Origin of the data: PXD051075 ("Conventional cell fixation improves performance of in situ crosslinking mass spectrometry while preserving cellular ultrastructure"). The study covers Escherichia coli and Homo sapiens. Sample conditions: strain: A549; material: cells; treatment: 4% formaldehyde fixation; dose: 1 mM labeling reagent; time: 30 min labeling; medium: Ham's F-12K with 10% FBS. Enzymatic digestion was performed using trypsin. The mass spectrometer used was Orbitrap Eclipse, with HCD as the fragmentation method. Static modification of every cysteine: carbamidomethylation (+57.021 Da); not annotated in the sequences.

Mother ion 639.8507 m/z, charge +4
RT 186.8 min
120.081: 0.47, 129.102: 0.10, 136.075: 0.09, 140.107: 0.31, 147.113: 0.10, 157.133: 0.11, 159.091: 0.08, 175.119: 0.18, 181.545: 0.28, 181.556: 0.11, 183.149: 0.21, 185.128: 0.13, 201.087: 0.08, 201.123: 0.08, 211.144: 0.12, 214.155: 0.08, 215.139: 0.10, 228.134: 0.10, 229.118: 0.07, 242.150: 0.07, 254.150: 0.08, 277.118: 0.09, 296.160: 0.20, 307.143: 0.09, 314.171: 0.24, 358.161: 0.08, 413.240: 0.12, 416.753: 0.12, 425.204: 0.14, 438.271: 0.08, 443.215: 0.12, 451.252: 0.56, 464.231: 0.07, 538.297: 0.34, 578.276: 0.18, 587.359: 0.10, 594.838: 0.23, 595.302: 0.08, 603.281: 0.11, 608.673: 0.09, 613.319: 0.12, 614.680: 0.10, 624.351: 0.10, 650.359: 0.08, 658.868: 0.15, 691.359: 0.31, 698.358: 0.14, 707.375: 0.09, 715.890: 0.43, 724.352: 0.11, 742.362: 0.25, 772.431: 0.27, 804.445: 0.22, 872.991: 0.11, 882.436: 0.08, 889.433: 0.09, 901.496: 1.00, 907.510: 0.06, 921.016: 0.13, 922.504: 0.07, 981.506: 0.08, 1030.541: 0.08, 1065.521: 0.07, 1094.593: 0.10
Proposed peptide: QLTEMLPSILNQLGADSLTSLRR
ID confidence: 90%
Modified residues: none | Calculated monoisotopic mass: 2555.3741 Da | Matched intensity: 24% | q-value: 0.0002 | Protein: Transcription factor BTF3 (BTF3, P20290) | Location: 142-164
Marked peaks: 715.890 = y13^2; 538.297 = y10^2; 772.431 = y14^2; 594.838 = y11^2; 175.119 = y1; 658.868 = y12^2; 698.358 = b6-H2O; 921.016 = y17^2; 416.753 = y7^2; 603.281 = b5; 707.375 = y13-NH3^2; 650.359 = y12-NH3^2; 214.155 = a2; 882.436 = b8-H2O; 242.150 = b2